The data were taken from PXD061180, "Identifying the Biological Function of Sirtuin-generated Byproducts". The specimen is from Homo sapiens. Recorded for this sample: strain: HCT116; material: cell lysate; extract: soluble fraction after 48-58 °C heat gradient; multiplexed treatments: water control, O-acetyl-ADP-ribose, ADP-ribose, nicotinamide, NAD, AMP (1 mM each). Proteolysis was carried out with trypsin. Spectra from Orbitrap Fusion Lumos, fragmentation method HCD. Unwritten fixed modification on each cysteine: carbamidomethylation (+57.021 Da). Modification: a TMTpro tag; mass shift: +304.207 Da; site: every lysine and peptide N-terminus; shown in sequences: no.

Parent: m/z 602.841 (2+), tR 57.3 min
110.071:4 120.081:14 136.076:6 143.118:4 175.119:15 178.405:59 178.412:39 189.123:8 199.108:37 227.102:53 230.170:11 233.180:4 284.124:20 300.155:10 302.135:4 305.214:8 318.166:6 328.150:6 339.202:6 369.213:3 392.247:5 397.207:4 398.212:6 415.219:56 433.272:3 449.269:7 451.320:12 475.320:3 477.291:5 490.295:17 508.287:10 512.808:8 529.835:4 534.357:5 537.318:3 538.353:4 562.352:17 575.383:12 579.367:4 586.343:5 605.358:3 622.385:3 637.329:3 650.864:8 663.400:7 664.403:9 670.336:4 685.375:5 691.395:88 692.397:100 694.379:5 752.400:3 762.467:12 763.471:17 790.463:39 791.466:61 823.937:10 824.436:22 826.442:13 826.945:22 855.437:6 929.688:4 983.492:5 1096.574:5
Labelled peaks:
| m/z | ion |
|---|---|
| 189.123 | y2+ +GL |
| 318.166 | y3+ +E |
| 415.219 | y4+ +P |
| 392.247 | b1+ +S |
| 449.269 | b2+ +G |
| 562.352 | b3+ +L |
| 691.395 | b4+ +E |
| 790.463 | b5+ +V |
| 300.155 | y3-H2O+ |
| 397.207 | y4-H2O+ |
| 534.357 | a3+ |
| 663.400 | a4+ |
| 762.467 | a5+ |
| 284.124 | internal PEG |
| 305.214 | cleaved tag |
Candidate: SGLEVPEGL
Reliability: firm
Runners-up: -
Theoretical neutral mass: 1203.6672 Da
Species: Homo sapiens
Precursor neutral mass: 1203.667 Da